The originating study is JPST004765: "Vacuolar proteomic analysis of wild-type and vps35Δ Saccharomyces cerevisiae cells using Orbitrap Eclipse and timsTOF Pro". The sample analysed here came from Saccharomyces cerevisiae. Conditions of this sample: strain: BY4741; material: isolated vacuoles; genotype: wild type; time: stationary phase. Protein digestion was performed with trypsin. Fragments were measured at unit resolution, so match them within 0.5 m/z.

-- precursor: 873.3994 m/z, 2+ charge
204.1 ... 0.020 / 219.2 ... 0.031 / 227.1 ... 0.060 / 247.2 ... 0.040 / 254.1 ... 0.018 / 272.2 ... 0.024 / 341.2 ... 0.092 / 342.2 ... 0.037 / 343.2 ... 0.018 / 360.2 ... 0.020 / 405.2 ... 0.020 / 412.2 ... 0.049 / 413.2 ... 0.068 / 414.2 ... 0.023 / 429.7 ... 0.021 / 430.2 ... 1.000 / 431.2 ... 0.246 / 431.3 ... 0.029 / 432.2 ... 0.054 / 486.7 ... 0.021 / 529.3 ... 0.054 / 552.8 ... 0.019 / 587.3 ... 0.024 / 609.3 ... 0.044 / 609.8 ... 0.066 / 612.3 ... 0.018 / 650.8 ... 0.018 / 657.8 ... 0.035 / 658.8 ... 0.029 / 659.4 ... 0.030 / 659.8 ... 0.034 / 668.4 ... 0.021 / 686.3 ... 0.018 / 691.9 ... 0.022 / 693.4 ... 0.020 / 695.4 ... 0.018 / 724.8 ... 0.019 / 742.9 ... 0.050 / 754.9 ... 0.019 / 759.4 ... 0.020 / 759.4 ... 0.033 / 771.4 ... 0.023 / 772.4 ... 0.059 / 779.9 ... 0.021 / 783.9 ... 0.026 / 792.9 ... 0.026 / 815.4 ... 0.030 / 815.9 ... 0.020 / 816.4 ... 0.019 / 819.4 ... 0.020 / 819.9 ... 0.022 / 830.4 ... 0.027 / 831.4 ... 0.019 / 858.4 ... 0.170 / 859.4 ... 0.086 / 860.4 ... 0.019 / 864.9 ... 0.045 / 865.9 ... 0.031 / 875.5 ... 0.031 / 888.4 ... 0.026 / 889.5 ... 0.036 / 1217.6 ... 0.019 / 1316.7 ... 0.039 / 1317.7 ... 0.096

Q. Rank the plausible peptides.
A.
1. VFNGGHM(+15.99)VPFDVPENA, 99%

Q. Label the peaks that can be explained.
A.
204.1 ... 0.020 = y2 / 219.2 ... 0.031 = a2 / 227.1 ... 0.060 = none / 247.2 ... 0.040 = b2 / 254.1 ... 0.018 = none / 272.2 ... 0.024 = none / 341.2 ... 0.092 = none / 342.2 ... 0.037 = none / 343.2 ... 0.018 = none / 360.2 ... 0.020 = none / 405.2 ... 0.020 = none / 412.2 ... 0.049 = y4-18 / 413.2 ... 0.068 = y4-17 / 414.2 ... 0.023 = y4-17 13C / 429.7 ... 0.021 = none / 430.2 ... 1.000 = y4 / 431.2 ... 0.246 = y4 13C / 431.3 ... 0.029 = none / 432.2 ... 0.054 = none / 486.7 ... 0.021 = none / 529.3 ... 0.054 = y5 / 552.8 ... 0.019 = none / 587.3 ... 0.024 = none / 609.3 ... 0.044 = none / 609.8 ... 0.066 = none / 612.3 ... 0.018 = b6 / 650.8 ... 0.018 = none / 657.8 ... 0.035 = none / 658.8 ... 0.029 = none / 659.4 ... 0.030 = none / 659.8 ... 0.034 = none / 668.4 ... 0.021 = none / 686.3 ... 0.018 = none / 691.9 ... 0.022 = none / 693.4 ... 0.020 = y13^2+ / 695.4 ... 0.018 = none / 724.8 ... 0.019 = none / 742.9 ... 0.050 = none / 754.9 ... 0.019 = none / 759.4 ... 0.020 = none / 759.4 ... 0.033 = b7 / 771.4 ... 0.023 = none / 772.4 ... 0.059 = none / 779.9 ... 0.021 = none / 783.9 ... 0.026 = none / 792.9 ... 0.026 = none / 815.4 ... 0.030 = none / 815.9 ... 0.020 = none / 816.4 ... 0.019 = none / 819.4 ... 0.020 = none / 819.9 ... 0.022 = none / 830.4 ... 0.027 = a8 / 831.4 ... 0.019 = none / 858.4 ... 0.170 = b8 / 859.4 ... 0.086 = b8 13C / 860.4 ... 0.019 = none / 864.9 ... 0.045 = none / 865.9 ... 0.031 = none / 875.5 ... 0.031 = none / 888.4 ... 0.026 = y8 / 889.5 ... 0.036 = none / 1217.6 ... 0.019 = b11 / 1316.7 ... 0.039 = b12 / 1317.7 ... 0.096 = none

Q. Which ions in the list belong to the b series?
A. b2, b6, b7, b8, b11 and b12.

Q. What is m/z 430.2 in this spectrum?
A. What appears at m/z 430.2 is y4, namely the last 4 residues (PENA), charge 1+.

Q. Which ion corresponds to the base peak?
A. Ion: y4. m/z: 430.2. Corresponds to the last 4 residues (PENA), charge 1+.

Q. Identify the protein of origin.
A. Carboxypeptidase Y (PRC1, P00729), residues 503 to 518.